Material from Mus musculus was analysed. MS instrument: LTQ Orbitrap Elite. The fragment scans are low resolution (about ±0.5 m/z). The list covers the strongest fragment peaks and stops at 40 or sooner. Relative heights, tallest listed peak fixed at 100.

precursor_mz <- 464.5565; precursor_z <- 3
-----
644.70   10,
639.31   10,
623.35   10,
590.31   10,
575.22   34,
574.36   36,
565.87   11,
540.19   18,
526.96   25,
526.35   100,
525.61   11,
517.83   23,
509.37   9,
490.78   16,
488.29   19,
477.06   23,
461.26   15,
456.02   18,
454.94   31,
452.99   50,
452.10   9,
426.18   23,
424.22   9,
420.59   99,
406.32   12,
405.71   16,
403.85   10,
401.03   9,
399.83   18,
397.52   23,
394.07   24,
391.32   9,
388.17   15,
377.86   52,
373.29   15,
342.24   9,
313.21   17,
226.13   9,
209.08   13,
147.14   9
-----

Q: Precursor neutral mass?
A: Neutral mass = 3 × (m/z − 1.00728) = 1390.648 Da.

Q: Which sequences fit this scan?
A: NKVS(ph)EEHDILK [firm]

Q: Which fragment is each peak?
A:
147.14: y1
226.13: b2-NH3
313.21: y5^2+
342.24: b3
373.29: y3
377.86: y6^2+
403.85: b7-H3PO4^2+
452.99: b7^2+
461.26: b8-H3PO4^2+
488.29: y4
509.37: b4
517.83: b9-H3PO4^2+
574.36: b10-H3PO4^2+
623.35: b10^2+
639.31: y10^2+